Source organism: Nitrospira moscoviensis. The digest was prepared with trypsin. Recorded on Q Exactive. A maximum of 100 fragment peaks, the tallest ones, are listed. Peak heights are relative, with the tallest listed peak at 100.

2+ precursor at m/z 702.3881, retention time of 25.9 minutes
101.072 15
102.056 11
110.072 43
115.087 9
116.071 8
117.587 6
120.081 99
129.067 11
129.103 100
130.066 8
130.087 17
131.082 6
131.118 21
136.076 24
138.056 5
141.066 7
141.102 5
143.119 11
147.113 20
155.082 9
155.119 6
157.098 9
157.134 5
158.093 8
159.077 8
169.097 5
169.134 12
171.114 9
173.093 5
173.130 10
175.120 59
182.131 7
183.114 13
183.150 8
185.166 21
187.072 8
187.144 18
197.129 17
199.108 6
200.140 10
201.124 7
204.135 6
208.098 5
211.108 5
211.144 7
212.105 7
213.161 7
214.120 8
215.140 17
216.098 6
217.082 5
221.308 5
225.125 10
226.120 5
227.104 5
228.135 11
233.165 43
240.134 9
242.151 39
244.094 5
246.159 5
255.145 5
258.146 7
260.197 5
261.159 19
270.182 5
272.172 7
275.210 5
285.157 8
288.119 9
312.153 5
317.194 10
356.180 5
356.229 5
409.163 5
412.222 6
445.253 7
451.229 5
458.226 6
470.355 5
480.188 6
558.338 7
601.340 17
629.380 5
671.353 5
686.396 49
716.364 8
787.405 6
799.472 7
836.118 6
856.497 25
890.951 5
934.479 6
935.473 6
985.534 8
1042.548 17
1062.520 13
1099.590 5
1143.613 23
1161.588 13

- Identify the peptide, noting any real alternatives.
  FLTGEGIGALQAAR
P(correct): 99%

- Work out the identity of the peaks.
    175.120 y1
  246.159 y2
  317.194 y3
  445.253 y4
  558.338 y5
  629.380 y6
  686.396 y7
  799.472 y8
  856.497 y9
  985.534 y10
  1042.548 y11
  1143.613 y12
  261.159 b2
  158.093 y1-NH3
  233.165 a2
  228.135 internal-GIG
  242.151 internal-IGA
  244.094 internal-GEG
  288.119 internal-TGE
  101.072 imm. Q
  102.056 imm. E
  120.081 imm. F